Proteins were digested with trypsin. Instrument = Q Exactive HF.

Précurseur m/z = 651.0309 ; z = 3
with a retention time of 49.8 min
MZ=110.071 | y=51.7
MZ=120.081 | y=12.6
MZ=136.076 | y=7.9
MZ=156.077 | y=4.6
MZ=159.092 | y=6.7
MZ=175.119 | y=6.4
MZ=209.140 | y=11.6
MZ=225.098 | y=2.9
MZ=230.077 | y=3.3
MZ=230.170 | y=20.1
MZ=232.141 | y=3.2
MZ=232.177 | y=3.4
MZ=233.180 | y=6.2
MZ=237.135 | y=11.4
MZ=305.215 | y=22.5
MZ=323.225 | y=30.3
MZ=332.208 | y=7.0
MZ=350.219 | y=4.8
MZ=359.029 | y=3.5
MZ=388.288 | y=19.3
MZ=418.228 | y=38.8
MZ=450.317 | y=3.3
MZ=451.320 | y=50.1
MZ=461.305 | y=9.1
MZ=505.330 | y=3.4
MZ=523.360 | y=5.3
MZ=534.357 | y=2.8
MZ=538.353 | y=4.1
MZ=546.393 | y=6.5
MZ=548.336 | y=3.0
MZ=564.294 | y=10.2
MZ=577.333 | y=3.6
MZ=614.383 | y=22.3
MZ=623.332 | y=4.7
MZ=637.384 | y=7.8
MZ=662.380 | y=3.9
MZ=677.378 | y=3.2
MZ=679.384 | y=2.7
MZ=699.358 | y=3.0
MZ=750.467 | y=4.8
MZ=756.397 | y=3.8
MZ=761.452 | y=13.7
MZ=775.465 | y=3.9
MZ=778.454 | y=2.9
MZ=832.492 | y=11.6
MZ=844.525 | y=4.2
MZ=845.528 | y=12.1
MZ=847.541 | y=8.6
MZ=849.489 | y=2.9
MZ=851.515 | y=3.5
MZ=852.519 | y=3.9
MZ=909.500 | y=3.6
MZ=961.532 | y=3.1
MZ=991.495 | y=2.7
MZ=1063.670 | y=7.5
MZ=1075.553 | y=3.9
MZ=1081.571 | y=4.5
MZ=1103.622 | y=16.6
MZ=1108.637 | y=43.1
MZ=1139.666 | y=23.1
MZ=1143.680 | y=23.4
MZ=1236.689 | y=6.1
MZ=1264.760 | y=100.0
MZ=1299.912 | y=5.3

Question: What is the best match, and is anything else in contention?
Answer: LK(+304.21)NDNTEAFYK(+304.21)
How sure: 99%

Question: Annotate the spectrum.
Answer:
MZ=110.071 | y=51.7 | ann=?
MZ=120.081 | y=12.6 | ann=Imm-F
MZ=136.076 | y=7.9 | ann=Imm-Y
MZ=156.077 | y=4.6 | ann=?
MZ=159.092 | y=6.7 | ann=?
MZ=175.119 | y=6.4 | ann=?
MZ=209.140 | y=11.6 | ann=?
MZ=225.098 | y=2.9 | ann=?
MZ=230.077 | y=3.3 | ann=?
MZ=230.170 | y=20.1 | ann=?
MZ=232.141 | y=3.2 | ann=?
MZ=232.177 | y=3.4 | ann=?
MZ=233.180 | y=6.2 | ann=?
MZ=237.135 | y=11.4 | ann=?
MZ=305.215 | y=22.5 | ann=intact tag
MZ=323.225 | y=30.3 | ann=?
MZ=332.208 | y=7.0 | ann=?
MZ=350.219 | y=4.8 | ann=?
MZ=359.029 | y=3.5 | ann=?
MZ=388.288 | y=19.3 | ann=?
MZ=418.228 | y=38.8 | ann=?
MZ=450.317 | y=3.3 | ann=?
MZ=451.320 | y=50.1 | ann=y1
MZ=461.305 | y=9.1 | ann=?
MZ=505.330 | y=3.4 | ann=?
MZ=523.360 | y=5.3 | ann=?
MZ=534.357 | y=2.8 | ann=?
MZ=538.353 | y=4.1 | ann=?
MZ=546.393 | y=6.5 | ann=b2
MZ=548.336 | y=3.0 | ann=?
MZ=564.294 | y=10.2 | ann=?
MZ=577.333 | y=3.6 | ann=?
MZ=614.383 | y=22.3 | ann=y2
MZ=623.332 | y=4.7 | ann=?
MZ=637.384 | y=7.8 | ann=?
MZ=662.380 | y=3.9 | ann=?
MZ=677.378 | y=3.2 | ann=?
MZ=679.384 | y=2.7 | ann=?
MZ=699.358 | y=3.0 | ann=?
MZ=750.467 | y=4.8 | ann=?
MZ=756.397 | y=3.8 | ann=?
MZ=761.452 | y=13.7 | ann=y3
MZ=775.465 | y=3.9 | ann=b4
MZ=778.454 | y=2.9 | ann=?
MZ=832.492 | y=11.6 | ann=y4
MZ=844.525 | y=4.2 | ann=?
MZ=845.528 | y=12.1 | ann=?
MZ=847.541 | y=8.6 | ann=?
MZ=849.489 | y=2.9 | ann=?
MZ=851.515 | y=3.5 | ann=?
MZ=852.519 | y=3.9 | ann=?
MZ=909.500 | y=3.6 | ann=?
MZ=961.532 | y=3.1 | ann=y5
MZ=991.495 | y=2.7 | ann=?
MZ=1063.670 | y=7.5 | ann=?
MZ=1075.553 | y=3.9 | ann=?
MZ=1081.571 | y=4.5 | ann=?
MZ=1103.622 | y=16.6 | ann=?
MZ=1108.637 | y=43.1 | ann=?
MZ=1139.666 | y=23.1 | ann=?
MZ=1143.680 | y=23.4 | ann=?
MZ=1236.689 | y=6.1 | ann=?
MZ=1264.760 | y=100.0 | ann=?
MZ=1299.912 | y=5.3 | ann=?

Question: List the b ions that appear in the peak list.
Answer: b2 and b4.

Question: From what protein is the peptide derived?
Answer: DnaJ homolog subfamily C member 3 (Dnajc3, Q9R0T3), residues 217 to 227.

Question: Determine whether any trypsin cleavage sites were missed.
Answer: Yes; the enzyme missed 1, after K2.

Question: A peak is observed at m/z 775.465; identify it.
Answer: m/z 775.465: b4, the first 4 residues (LKND), charge 1+.